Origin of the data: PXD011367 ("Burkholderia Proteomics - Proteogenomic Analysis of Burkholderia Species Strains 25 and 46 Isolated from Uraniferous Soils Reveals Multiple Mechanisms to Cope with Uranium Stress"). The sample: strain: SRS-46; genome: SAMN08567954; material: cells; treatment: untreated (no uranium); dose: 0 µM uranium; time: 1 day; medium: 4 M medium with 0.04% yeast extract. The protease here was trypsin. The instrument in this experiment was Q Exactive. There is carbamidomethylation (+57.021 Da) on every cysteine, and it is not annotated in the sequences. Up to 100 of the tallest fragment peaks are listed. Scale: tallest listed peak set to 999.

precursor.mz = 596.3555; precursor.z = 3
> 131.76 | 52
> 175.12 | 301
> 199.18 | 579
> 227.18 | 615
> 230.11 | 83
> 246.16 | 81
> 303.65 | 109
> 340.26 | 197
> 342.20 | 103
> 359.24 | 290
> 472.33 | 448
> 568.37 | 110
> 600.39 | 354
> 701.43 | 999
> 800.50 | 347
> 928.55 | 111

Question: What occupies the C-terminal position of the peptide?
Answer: That is arginine (R).

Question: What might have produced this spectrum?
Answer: ILILDFGSQVTQLIAR
ID confidence: 99%
Could also be: none in contention

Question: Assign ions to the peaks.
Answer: 175.12 y1; 199.18 a2; 227.18 b2; 230.11 int(TQ); 246.16 y2; 340.26 b3; 342.20 int(ILD); 359.24 y3; 472.33 y4; 568.37 b5; 600.39 y5; 701.43 y6; 800.50 y7; 928.55 y8